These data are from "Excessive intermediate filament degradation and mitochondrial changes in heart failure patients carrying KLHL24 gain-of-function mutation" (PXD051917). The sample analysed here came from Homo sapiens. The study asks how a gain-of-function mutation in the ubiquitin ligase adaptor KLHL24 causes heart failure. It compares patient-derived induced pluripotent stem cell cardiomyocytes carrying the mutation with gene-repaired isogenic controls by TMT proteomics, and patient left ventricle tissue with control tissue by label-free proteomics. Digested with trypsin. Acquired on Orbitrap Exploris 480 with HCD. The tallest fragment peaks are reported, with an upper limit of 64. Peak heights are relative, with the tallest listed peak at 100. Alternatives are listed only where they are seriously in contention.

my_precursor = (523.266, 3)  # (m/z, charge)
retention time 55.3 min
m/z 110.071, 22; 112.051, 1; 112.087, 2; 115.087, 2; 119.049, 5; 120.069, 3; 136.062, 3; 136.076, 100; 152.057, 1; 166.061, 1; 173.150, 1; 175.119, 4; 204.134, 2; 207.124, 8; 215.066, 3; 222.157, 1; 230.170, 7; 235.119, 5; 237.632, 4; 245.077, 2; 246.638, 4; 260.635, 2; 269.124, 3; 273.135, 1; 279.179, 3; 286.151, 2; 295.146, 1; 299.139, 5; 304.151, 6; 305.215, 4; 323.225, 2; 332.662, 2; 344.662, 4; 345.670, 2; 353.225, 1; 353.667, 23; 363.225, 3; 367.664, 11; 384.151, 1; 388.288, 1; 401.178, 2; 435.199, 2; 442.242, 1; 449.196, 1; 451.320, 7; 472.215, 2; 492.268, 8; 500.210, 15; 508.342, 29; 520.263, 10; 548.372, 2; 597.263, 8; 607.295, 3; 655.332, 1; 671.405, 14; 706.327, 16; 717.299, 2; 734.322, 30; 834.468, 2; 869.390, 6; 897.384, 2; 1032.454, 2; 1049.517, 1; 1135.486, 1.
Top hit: [Acetyl]-GDERPHYYGK[TMTpro]
Estimated confidence: very high, 99%
Other possibilities: none in contention
Chemical formula: C64[13C]7H103N17[15N]2O21
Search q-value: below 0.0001
From protein: Choline transporter-like protein 2 (SLC44A2, Q8IWA5)
Observed mass: 1566.776 Da
Residues the ladder does not order: G1-D2, E3-R4
Annotation: 451.320 = y1; 508.342 = y2; 671.405 = y3; 834.468 = y4; 215.066 = b2; 500.210 = b4; 597.263 = b5; 734.322 = b6; 367.664 = b6²⁺; 897.384 = b7; 449.196 = b7²⁺; 717.299 = b6-NH3; 472.215 = a4; 706.327 = a6; 869.390 = a7; 207.124 = internal-PH-CO; 235.119 = internal-PH; 245.077 = internal-DE; 286.151 = internal-ER; 401.178 = internal-DER; 520.263 = internal-ERPH; 110.071 = imm. H; 112.087 = imm. R-NH3; 136.076 = imm. Y; 305.215 = intact tag